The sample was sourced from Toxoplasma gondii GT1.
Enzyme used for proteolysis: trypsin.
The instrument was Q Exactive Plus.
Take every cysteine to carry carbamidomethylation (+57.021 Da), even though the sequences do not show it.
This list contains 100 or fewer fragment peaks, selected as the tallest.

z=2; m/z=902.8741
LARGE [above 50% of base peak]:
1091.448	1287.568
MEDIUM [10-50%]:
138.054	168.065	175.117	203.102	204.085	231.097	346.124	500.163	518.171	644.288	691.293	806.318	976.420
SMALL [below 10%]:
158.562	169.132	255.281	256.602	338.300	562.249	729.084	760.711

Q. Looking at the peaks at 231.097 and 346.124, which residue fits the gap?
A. The interval measures 115.027 and matches aspartate (D), residue mass 115.027.

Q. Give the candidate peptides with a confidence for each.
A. TEDGDPVDGIDEEEER - 99%

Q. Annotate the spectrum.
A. {"y1": 175.117, "y4": 562.249, "y5": 691.293, "y6": 806.318, "y8": 976.420, "y9": 1091.448, "y11": 1287.568, "y11++": 644.288, "b2": 231.097, "b3": 346.124, "b5": 518.171, "b5-H2O": 500.163, "a2": 203.102}

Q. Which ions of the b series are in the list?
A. b2, b3 and b5.

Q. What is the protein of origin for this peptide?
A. TAP42 family protein (TGGT1_218250, S7WHJ6), residues 336 to 351.

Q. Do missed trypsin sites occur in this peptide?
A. Zero.